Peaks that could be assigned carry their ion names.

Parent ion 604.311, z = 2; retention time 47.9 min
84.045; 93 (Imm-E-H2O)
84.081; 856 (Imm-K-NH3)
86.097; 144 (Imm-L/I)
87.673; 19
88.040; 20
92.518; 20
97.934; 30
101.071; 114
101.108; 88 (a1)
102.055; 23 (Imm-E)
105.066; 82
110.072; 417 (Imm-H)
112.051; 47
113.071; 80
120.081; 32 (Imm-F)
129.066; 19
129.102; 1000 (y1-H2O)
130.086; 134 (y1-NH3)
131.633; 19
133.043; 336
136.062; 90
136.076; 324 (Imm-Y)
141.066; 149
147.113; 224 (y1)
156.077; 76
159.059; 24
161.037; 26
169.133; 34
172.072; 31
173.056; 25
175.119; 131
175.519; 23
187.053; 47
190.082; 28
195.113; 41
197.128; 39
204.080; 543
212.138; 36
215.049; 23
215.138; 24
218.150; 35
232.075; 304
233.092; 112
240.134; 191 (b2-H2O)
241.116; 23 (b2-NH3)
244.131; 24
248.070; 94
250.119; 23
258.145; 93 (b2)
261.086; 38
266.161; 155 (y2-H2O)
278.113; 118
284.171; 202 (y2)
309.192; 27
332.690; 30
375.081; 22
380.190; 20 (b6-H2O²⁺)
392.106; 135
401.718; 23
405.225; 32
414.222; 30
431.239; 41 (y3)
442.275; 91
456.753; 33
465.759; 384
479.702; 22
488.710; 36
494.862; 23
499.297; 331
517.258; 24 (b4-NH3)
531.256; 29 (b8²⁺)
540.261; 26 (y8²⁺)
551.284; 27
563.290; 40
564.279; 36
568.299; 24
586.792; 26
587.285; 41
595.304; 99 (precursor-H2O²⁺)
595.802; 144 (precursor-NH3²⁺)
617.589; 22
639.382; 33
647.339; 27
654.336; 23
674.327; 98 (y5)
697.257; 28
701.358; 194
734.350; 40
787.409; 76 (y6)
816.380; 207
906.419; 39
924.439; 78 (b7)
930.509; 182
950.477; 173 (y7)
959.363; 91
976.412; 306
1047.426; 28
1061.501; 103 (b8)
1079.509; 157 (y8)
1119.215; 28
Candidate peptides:
#1 KEYINEFHK | near certain, 99%
PTMs: none
Elemental formula: C56H82N14O16
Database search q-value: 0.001
Protein's organism: Nematostella vectensis
Measured neutral mass: 1206.607 Da
Specificity: one end was not made by the enzyme
Order taken from the database: N5-E6

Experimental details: Sample species: Nematostella vectensis. The enzyme used for digestion was trypsin. Which instrument and fragmentation? Q Exactive and HCD.